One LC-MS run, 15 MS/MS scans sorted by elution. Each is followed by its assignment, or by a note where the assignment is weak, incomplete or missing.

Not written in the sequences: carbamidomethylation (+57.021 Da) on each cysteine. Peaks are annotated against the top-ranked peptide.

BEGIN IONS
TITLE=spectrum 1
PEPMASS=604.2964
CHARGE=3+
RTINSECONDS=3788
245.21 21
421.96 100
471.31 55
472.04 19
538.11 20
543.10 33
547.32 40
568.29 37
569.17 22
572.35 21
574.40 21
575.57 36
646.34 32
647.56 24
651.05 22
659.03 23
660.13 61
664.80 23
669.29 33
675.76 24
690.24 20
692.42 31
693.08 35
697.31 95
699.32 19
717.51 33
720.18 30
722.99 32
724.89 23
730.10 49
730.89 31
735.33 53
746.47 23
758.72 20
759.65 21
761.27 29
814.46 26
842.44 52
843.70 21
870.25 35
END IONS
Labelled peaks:
y4: 547.32
y5 +V: 646.34
y7 +PV: 842.44
y7²⁺: 421.96
y8²⁺ +V: 471.31
y12²⁺: 720.18
y14³⁺ +ST: 543.10
y15³⁺ +P: 575.57
b8: 870.25
b13²⁺: 697.31
b11-H2O²⁺: 574.40
Plausible peptides:
- SPSTHNMDVPVVKRDE (high)
Mods: none
Chemical formula: C75H123N23O27S
Monoisotopic mass: 1809.8679 Da
Measured neutral mass: 1809.867 Da

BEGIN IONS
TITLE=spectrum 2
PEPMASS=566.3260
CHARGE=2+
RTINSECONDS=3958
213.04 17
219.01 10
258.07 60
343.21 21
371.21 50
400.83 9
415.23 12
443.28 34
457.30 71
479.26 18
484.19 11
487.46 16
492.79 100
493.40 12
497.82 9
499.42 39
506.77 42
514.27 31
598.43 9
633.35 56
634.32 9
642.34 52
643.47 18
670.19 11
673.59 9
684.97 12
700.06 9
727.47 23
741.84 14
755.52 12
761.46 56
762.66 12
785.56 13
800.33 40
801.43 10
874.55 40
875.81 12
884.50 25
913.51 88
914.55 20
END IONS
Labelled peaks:
y2 +VT: 219.01
y4 +M(+15.99)I: 479.26
y6 +PG: 633.35
y7 +K: 761.46
y8 +I: 874.55
y9²⁺ +V: 487.46
b3 +TGV: 258.07
b4 +I: 371.21
b5 +K: 499.42
b8 +PGM(+15.99): 800.33
b8²⁺: 400.83
b9 +I: 913.51
b9²⁺: 457.30
a4: 343.21
b10²⁺ or y10-H2O²⁺: 506.77
y6 M+1: 634.32
b8 M+1: 801.43
b9 M+1: 914.55
Plausible peptides:
- TGVIKPGM(+15.99)IVT (high)
- TGVIKP(+15.99)GMIVT (very low)
Mods: oxidation on M8
Chemical formula: C50H90N12O15S
Monoisotopic mass: 1130.6369 Da
Measured neutral mass: 1130.637 Da

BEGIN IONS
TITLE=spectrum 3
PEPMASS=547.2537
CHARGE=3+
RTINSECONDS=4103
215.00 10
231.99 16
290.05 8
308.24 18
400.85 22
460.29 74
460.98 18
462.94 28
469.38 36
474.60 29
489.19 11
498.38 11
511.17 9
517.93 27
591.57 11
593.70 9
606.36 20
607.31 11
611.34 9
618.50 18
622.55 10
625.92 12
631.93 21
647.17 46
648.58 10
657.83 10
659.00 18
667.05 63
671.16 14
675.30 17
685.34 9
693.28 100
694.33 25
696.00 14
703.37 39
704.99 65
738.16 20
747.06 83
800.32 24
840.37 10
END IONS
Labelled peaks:
y2 +CE: 308.24
y5 +KVA: 606.36
y6 +S: 693.28
y7 +F: 840.37
y8²⁺ +P: 469.38
y11²⁺ +KDD: 648.58
y12²⁺ +L: 704.99
b2 +AC: 231.99
b6: 703.37
b7 +P: 800.32
b7²⁺: 400.85
b8²⁺ +F: 474.60
b12²⁺: 667.05
b13²⁺ +C: 747.06
y2-H2O: 290.05
b6-H2O: 685.34
b11-H2O²⁺: 622.55
y8-H2O²⁺ or y4-H2O: 460.29
b9²⁺ or y9-H2O²⁺: 517.93
y6-H2O or a6: 675.30
y5 M+1: 607.31
y6 M+1: 694.33
Plausible peptides:
- ACLKDDPFSKVACE (very high)
Mods: only the fixed ones
Chemical formula: C69H110N18O24S2
Monoisotopic mass: 1638.7382 Da
Measured neutral mass: 1638.739 Da

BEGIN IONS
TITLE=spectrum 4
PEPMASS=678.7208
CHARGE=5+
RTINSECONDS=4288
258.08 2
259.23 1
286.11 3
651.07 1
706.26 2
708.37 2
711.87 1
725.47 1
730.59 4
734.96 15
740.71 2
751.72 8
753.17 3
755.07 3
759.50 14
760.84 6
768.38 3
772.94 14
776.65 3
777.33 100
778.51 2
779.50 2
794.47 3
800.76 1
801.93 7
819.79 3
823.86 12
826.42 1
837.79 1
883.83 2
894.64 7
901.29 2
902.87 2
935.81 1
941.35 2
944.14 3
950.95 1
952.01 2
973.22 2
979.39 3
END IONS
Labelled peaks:
b2 +VW: 286.11
Plausible peptides:
- VWAVNN(+0.98)GHMTPSGHNWVSGQGSGPRIQEKEE (low)
- VWAVNNGHMTPSGHNWVSGQGSGPRIQ(+0.98)EKEE (very low)
- VWAVNNGHMTPSGHNWVSGQ(+0.98)GSGPRIQEKEE (very low)
- VWAVN(+0.98)NGHMTPSGHNWVSGQGSGPRIQEKEE (very low)
Measured neutral mass: 3388.568 Da

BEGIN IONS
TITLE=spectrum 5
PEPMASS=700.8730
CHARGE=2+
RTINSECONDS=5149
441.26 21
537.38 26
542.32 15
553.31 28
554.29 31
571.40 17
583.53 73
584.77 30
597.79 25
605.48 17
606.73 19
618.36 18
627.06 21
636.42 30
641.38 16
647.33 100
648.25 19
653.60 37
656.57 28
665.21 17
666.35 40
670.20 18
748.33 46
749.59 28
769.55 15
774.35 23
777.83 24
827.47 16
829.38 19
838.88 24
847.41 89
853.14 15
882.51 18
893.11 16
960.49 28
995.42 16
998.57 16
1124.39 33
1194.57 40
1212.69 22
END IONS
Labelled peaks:
y9: 748.33
y10 +V: 847.41
y11 +I: 960.49
b5: 441.26
b6 +I: 554.29
b14: 1212.69
y10-H2O: 829.38
b6-NH3: 537.38
b7-NH3: 636.42
b14-H2O: 1194.57
Plausible peptides:
- AGNVVIVGGGDTATVA (high)
Mods: none
Chemical formula: C59H101N17O22
Monoisotopic mass: 1399.7307 Da
Measured neutral mass: 1399.731 Da

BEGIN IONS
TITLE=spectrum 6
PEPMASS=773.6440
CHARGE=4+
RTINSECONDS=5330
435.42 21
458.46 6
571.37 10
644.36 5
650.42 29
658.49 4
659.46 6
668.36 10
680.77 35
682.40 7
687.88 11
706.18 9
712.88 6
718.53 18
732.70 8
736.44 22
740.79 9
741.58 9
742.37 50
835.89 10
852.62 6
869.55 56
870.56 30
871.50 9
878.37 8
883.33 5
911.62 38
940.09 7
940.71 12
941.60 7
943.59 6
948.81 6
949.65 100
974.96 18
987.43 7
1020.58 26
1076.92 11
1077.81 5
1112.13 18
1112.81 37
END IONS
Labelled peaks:
y6: 659.46
y8 +PL: 869.55
y8²⁺: 435.42
y9 +A: 940.71
b12²⁺: 658.49
b16²⁺: 883.33
b17²⁺ +N: 940.09
b18³⁺ +C: 680.77
b19²⁺ +L: 1076.92
b20²⁺ +A: 1112.13
b24³⁺: 878.37
b25³⁺ +V: 911.62
y5-NH3: 571.37
y8-NH3: 852.62
y8 M+1: 870.56
y9 M+1: 941.60
Plausible peptides:
- KFNPSEKVISNASCTTNCLAPLAKVIND (high)
Mods: only the fixed ones
Chemical formula: C132H219N37O44S2
Monoisotopic mass: 3090.5478 Da
Measured neutral mass: 3090.547 Da

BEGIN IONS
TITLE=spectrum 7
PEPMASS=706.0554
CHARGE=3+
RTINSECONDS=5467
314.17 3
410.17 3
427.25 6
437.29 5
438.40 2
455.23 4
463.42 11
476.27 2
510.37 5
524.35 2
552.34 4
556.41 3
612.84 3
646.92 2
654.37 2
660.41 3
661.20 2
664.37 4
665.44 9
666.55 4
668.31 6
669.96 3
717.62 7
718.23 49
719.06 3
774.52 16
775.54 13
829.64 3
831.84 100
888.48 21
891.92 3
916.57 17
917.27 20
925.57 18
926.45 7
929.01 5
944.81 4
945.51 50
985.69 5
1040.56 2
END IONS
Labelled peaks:
y4: 476.27
y8: 925.57
y8²⁺: 463.42
y9 +D: 1040.56
y10²⁺ +A: 556.41
y11²⁺ +L: 612.84
y13²⁺ +PL: 718.23
y14²⁺ +I: 774.52
y15²⁺ +N: 831.84
y16²⁺ +I: 888.48
y17²⁺ +G: 916.57
y18²⁺ +G: 945.51
b6: 455.23
b6-H2O: 437.29
b7-NH3: 552.34
b8-H2O: 664.37
b8-NH3: 665.44
b8-NH3 M+1: 666.55
y8 M+1: 926.45
Plausible peptides:
- GGLGGINIPLLADPSHKVSRD (very high)
Mods: none
Chemical formula: C92H154N28O29
Monoisotopic mass: 2115.1437 Da
Measured neutral mass: 2115.144 Da

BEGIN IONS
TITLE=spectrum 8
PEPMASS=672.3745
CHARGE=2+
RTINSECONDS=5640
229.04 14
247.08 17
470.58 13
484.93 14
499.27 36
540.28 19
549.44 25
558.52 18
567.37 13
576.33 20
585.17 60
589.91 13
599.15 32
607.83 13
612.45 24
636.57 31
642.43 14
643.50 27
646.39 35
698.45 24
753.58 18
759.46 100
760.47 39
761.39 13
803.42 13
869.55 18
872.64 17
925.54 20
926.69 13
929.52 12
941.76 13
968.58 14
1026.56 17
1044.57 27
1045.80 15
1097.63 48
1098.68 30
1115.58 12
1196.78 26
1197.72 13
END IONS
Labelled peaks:
y2 +VE: 247.08
y6: 646.39
y7 +L: 759.46
y8 +I: 872.64
y9 +G: 929.52
y10 +N(+0.98): 1044.57
y11 +A: 1115.58
y11²⁺: 558.52
b2 +LD: 229.04
b6: 585.17
b7 +L: 698.45
b9 +KV: 925.54
b10 +T: 1026.56
b11 +A: 1097.63
b12 +V: 1196.78
b12²⁺: 599.15
b6-H2O: 567.37
b11²⁺ or y11-H2O²⁺: 549.44
y7 M+1: 760.47
b9 M+1: 926.69
b11 M+1: 1098.68
b12 M+1: 1197.72
Plausible peptides:
- LDAN(+0.98)GILKVTAVE (very high)
Mods: deamidation on N4
Chemical formula: C59H102N14O21
Monoisotopic mass: 1342.7344 Da
Measured neutral mass: 1342.734 Da

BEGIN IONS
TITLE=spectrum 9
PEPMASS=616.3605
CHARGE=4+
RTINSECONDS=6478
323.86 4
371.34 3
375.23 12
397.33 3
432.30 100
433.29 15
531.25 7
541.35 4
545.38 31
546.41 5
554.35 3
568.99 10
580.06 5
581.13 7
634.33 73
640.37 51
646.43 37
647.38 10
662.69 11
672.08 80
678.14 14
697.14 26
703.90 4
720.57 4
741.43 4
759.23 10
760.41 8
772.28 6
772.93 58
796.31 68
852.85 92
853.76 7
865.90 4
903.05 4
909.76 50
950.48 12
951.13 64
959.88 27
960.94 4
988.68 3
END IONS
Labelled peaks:
y3 +ARE: 375.23
y4 +G: 432.30
y5 +I: 545.38
y6 +T: 646.43
y6²⁺: 323.86
b13²⁺: 703.90
b15²⁺ +LA: 796.31
b16²⁺ +L: 852.85
b16³⁺: 568.99
b18²⁺ +IT: 959.88
b18³⁺: 640.37
b19³⁺ +I: 678.14
b20³⁺ +G: 697.14
y7-H2O: 741.43
b18-H2O²⁺: 950.48
a6: 541.35
y4 M+1: 433.29
y5 M+1: 546.41
y6 M+1: 647.38
Plausible peptides:
- AVDVSPLRRVNQALALITIGARE (very high)
Mods: none
Chemical formula: C107H188N34O32
Monoisotopic mass: 2461.4129 Da
Measured neutral mass: 2461.413 Da

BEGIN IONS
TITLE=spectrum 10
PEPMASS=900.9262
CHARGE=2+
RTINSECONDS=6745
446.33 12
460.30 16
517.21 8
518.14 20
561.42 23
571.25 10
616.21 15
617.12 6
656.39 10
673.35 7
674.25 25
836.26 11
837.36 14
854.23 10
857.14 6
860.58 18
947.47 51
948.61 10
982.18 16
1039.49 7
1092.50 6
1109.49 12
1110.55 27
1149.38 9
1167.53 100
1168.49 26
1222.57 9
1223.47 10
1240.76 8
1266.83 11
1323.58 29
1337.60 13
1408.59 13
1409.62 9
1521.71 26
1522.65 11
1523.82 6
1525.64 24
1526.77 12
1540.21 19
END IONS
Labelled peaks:
y4: 446.33
y5 +D: 561.42
y7 +WI: 860.58
y8 +S: 947.47
y9 +Y: 1110.55
y10 +G: 1167.53
y11 +V: 1266.83
y12 +G: 1323.58
y14 +SD: 1525.64
b8: 854.23
b11 +SWI: 1240.76
y6-H2O: 656.39
y9-H2O: 1092.50
b4-H2O: 460.30
b5-H2O: 517.21
b5-NH3: 518.14
b6-H2O: 616.21
b7-H2O: 673.35
b8-H2O: 836.26
b10-H2O: 1109.49
b11-H2O: 1222.57
b11-NH3: 1223.47
b12-H2O: 1337.60
b13-H2O: 1408.59
b14-H2O: 1521.71
b7-NH3 or y6: 674.25
b8-NH3 or y15²⁺: 837.36
y8 M+1: 948.61
y10 M+1: 1168.49
y14 M+1: 1526.77
Plausible peptides:
- QFSDGVGYSWIDALKD (very high)
Mods: none
Chemical formula: C82H117N19O27
Monoisotopic mass: 1799.8366 Da
Measured neutral mass: 1799.838 Da

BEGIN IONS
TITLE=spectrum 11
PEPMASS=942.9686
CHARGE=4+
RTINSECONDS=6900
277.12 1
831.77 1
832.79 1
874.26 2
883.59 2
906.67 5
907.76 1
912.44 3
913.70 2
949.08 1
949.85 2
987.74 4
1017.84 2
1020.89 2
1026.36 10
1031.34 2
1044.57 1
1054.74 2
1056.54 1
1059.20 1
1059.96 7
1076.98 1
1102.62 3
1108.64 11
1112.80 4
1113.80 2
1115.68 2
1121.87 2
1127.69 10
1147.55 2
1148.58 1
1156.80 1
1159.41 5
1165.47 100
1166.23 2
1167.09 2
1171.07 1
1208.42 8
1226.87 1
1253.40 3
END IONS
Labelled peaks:
y32³⁺: 1165.47
b18²⁺: 1020.89
b23²⁺: 1253.40
b30³⁺: 1108.64
b8-H2O: 912.44
b9-NH3: 1026.36
y31³⁺ or b31³⁺: 1127.69
Plausible peptides:
- KFNPSEKVISN(+0.98)ASCTTNCLAPLAKVINDTFGIEE (very low)
- KFN(+0.98)PSEKVISNASCTTNCLAPLAKVINDTFGIEE (very low)
- KFNPSEKVISNASCTTN(+0.98)CLAPLAKVINDTFGIEE (very low)
Measured neutral mass: 3767.845 Da

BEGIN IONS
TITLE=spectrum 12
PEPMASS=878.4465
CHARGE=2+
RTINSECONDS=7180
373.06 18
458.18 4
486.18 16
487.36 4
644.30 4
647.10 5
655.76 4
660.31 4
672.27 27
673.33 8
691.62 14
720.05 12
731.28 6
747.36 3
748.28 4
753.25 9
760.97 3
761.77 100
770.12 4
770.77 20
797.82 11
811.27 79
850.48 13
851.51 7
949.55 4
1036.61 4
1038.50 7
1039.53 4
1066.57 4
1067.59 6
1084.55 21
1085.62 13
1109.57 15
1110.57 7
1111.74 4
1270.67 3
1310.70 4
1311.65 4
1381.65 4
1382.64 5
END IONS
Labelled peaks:
y11: 1084.55
y12 +W: 1270.67
b3 +(+26.02)-CAD: 373.06
b4 +L: 486.18
b5 +W: 672.27
b8 +PRI: 1038.50
b9 +A: 1109.57
b11 +SN: 1310.70
b11²⁺: 655.76
b12 +A: 1381.65
b13²⁺ +G: 720.05
y11-H2O: 1066.57
y11-NH3: 1067.59
a4: 458.18
a5: 644.30
b4 M+1: 487.36
b5 M+1: 673.33
b8 M+1: 1039.53
y11 M+1: 1085.62
b9 M+1: 1110.57
b11 M+1: 1311.65
Plausible peptides:
- (+26.02)-CADLWPRIASNAGTVV (high)
Mods: an acetaldehyde adduct on the N-terminus
Monoisotopic mass: 1754.8774 Da
Measured neutral mass: 1754.878 Da

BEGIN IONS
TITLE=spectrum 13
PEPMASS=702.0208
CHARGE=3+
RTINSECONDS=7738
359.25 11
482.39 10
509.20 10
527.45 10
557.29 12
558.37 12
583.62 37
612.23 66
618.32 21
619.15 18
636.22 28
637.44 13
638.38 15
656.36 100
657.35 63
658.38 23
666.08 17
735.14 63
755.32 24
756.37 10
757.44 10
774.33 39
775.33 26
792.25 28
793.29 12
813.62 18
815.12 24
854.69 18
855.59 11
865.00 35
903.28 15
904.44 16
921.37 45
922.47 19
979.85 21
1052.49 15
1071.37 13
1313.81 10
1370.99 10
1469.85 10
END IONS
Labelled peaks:
y5: 636.22
y7 +GV: 792.25
y8 +E: 921.37
b6: 557.29
b7 +V: 656.36
b8 +V: 755.32
b16²⁺: 815.12
y5-H2O: 618.32
y8-H2O: 903.28
b7-H2O: 638.38
b11-H2O: 1052.49
b12-H2O²⁺: 583.62
b15²⁺ or y6: 735.14
y7-H2O or y14²⁺: 774.33
b8 M+1: 756.37
y7 M+1: 793.29
y8 M+1: 922.47
Plausible peptides:
- VTDGALVVVDTIEGVCVQTE (high)
Mods: only the fixed ones
Chemical formula: C89H150N22O34S
Monoisotopic mass: 2103.0406 Da
Measured neutral mass: 2103.041 Da

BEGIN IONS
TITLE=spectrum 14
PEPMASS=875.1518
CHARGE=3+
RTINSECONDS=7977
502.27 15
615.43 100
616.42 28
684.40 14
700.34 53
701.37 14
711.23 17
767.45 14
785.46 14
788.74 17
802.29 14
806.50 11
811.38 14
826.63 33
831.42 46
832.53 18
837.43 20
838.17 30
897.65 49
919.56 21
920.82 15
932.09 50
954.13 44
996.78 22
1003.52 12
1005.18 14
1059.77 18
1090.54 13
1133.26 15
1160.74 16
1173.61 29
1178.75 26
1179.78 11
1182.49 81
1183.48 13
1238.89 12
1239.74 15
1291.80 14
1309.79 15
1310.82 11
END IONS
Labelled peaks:
y6: 700.34
y7 +M: 831.42
y9 +AT: 1003.52
y10 +S: 1090.54
b4: 502.27
b5 +L: 615.43
b13²⁺: 711.23
b14²⁺ +L: 767.45
b22²⁺: 1182.49
b23²⁺ +L: 1238.89
a6: 684.40
b5 M+1: 616.42
y6 M+1: 701.37
y7 M+1: 832.53
Plausible peptides:
- IFQLLPPTAQVVLLSATMPQDVLE (high)
Mods: none
Chemical formula: C121H199N27O35S
Monoisotopic mass: 2622.4343 Da
Measured neutral mass: 2622.434 Da

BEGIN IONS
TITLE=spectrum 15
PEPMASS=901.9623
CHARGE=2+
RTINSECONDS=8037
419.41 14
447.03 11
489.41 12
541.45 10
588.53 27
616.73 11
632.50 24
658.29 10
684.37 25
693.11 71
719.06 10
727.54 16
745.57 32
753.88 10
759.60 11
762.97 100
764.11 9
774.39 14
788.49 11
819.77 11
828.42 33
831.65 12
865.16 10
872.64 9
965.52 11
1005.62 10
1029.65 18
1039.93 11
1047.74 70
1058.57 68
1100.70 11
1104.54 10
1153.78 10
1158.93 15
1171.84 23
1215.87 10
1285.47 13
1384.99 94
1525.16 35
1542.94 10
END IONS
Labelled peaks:
y4: 419.41
y6 +NV: 632.50
y7 +L: 745.57
y10 +NGI: 1029.65
y11 +A: 1100.70
y12 +D: 1215.87
b4: 489.41
b5 +V: 588.53
b7 +DA: 774.39
b10 +NGI: 1058.57
b11 +L: 1171.84
b13 +NV: 1384.99
b15 +SA: 1542.94
y7-H2O: 727.54
b11-H2O: 1153.78
Plausible peptides:
- (+26.02)-VTFDVDANGILNVSALE (high)
Mods: an acetaldehyde adduct on the N-terminus
Monoisotopic mass: 1801.9098 Da
Measured neutral mass: 1801.910 Da

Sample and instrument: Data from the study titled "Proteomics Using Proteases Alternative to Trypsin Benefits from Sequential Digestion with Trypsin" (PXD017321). Sample species: Schizosaccharomyces pombe OY26. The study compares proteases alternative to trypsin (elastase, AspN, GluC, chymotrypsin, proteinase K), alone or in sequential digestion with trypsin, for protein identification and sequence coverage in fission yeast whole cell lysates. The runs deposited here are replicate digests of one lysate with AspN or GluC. Sample conditions: strain: oy26; material: whole cell lysate; extract: in-gel digest with GluC. For digestion, Glu-C was used. Acquisition: CID on LTQ Orbitrap Elite. Fragment masses are of low resolution, good to about 0.5 m/z.